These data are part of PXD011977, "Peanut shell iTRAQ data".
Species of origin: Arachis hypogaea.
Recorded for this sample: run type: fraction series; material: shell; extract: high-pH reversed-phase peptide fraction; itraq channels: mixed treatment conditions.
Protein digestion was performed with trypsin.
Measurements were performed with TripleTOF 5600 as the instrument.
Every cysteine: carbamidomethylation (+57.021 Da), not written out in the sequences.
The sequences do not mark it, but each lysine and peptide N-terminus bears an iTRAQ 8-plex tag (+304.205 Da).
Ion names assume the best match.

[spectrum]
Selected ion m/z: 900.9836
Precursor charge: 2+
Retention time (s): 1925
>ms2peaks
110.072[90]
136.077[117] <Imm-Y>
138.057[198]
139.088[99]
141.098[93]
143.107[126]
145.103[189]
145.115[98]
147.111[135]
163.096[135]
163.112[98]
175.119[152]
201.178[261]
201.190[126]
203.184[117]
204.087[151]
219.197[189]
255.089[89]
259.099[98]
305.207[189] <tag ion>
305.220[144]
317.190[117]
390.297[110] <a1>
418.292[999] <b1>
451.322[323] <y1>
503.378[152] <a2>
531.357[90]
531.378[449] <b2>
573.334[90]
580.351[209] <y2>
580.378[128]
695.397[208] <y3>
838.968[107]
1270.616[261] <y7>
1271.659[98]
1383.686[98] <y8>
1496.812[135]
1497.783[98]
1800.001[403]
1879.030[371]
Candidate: LLPEWYN[Deamidated]EK [very high, 98%]
Chemical formula: C71[13C]14H129N17[15N]2O23; Monoisotopic mass: 1799.9919 Da; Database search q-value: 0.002